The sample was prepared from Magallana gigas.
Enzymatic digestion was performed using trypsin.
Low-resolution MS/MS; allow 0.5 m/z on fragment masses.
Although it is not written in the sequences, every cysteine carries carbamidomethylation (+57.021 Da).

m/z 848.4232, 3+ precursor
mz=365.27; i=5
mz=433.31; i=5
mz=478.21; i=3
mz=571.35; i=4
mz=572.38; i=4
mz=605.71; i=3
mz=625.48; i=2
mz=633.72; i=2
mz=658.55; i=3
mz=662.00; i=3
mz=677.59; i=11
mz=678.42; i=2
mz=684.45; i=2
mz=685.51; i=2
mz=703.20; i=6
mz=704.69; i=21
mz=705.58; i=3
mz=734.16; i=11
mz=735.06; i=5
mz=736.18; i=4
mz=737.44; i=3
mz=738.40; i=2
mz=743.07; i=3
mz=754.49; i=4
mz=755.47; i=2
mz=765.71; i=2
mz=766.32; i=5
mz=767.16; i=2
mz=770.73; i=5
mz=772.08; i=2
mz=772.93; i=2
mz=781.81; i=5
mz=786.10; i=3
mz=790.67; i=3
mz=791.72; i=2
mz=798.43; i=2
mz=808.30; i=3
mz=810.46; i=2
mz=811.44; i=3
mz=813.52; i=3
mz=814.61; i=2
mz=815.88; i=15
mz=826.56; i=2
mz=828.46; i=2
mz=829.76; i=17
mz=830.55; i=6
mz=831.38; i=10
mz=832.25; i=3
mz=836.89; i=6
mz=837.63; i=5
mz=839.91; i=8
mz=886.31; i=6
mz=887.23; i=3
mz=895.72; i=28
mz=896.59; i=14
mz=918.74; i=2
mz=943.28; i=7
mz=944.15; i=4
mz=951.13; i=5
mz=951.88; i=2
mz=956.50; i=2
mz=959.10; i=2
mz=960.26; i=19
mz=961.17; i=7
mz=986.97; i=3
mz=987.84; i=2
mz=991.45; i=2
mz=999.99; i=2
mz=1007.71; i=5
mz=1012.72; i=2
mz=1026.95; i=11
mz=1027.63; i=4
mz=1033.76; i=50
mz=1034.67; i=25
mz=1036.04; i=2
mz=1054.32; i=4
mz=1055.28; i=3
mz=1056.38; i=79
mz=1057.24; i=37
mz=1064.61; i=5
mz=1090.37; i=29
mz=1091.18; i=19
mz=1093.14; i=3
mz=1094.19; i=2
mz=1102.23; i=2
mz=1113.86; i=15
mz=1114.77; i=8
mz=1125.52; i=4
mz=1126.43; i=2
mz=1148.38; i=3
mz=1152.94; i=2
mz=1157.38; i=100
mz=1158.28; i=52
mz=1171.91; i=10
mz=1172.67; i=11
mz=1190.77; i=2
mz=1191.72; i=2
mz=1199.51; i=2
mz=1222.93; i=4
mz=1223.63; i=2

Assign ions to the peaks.
677.59 y12 2+, 734.16 y13 2+, 895.72 y16 2+, 960.26 y17 2+, 1033.76 y18 2+, 1090.37 y19 2+, 1171.91 y20 2+, 365.27 b3, 478.21 b4, 1056.38 b18 2+, 1172.67 b10-H2O

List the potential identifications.
NSYLFEPLILPCHVSDPEADVK
Reliability: high, 99%